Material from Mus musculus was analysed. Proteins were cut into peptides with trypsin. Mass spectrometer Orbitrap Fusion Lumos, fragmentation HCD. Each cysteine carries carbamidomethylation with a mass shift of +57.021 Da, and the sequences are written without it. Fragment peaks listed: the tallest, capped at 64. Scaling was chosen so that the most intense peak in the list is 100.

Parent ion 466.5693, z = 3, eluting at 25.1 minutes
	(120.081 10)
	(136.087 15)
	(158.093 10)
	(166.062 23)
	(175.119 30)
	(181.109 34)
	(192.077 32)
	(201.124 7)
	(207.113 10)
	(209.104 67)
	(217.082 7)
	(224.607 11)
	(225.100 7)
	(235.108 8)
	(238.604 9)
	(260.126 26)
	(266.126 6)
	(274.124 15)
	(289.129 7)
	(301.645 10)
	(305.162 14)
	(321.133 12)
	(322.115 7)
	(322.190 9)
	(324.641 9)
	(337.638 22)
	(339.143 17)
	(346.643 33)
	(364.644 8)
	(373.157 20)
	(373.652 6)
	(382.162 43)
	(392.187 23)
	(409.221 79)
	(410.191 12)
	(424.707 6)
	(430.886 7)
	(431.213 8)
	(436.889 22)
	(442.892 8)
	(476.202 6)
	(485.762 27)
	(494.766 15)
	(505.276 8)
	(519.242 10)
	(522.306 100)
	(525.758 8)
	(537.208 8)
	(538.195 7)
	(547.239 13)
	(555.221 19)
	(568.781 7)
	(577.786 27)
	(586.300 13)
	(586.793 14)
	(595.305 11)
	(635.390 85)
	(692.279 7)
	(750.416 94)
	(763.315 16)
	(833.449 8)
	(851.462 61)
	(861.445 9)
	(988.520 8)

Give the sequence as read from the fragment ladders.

Precursor (3+) at m/z 466.5693: neutral mass 1396.686 Da.

y series, C-terminal residue first, counted from water plus a proton (19.018):
y1 175.119: +156.101 = R
y2 322.190: +147.071 = F
y3 409.221: +87.031 = S
y4 522.306: +113.085 = L/I
y5 635.390: +113.084 = L/I
y6 750.416: +115.026 = D
y7 851.462: +101.046 = T
y8 988.520: +137.058 = H
From the last y ion to the whole peptide (MH+): 409.17 = a gap that this step does not resolve

b series, read from the N-terminus, beginning at a proton (1.007):
b2 209.104: +208.097 = perhaps A + H (order unknown)
b ion 547.239: +338.135 = a gap that this step does not resolve
b ion 763.315: +216.076 = perhaps D + T, or E + S (order unknown)

b 209.104 plus y 988.520 differs from the neutral mass plus two protons by 201.08 = perhaps N + S (order unknown)

From these steps alone: <208.097><201.08>HTDLLSFR. Leu and Ile weigh the same, so both are written L.

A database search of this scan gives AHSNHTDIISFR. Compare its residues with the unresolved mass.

AH accounts for the 208.097 gap (calc. 208.096).
SN accounts for the 201.08 gap (calc. 201.075).
Calculated mass 1396.685 Da; observed 1396.686 Da.

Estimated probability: 99%
What each peak is: 175.119 -> y1 | 322.190 -> y2 | 409.221 -> y3 | 522.306 -> y4 | 635.390 -> y5 | 750.416 -> y6 | 851.462 -> y7 | 988.520 -> y8 | 494.766 -> y8(2+) | 595.305 -> y10(2+) | 442.892 -> y11(3+) | 209.104 -> b2 | 547.239 -> b5 | 274.124 -> b5(2+) | 763.315 -> b7 | 382.162 -> b7(2+) | 158.093 -> y1-17 | 305.162 -> y2-17 | 505.276 -> y4-17 | 833.449 -> y7-18 | 485.762 -> y8-18(2+) | 586.300 -> y10-18(2+) | 586.793 -> y10-17(2+) | 373.157 -> b7-18(2+) | 373.652 -> b7-17(2+) | 181.109 -> a2 | 519.242 -> a5 | 201.124 -> internal-IS | 207.113 -> internal-SF-28 | 217.082 -> internal-TD | 225.100 -> internal-HS | 235.108 -> internal-SF | 321.133 -> internal-HSN-18 | 339.143 -> internal-HSN | 476.202 -> internal-HSNH | 120.081 -> F immonium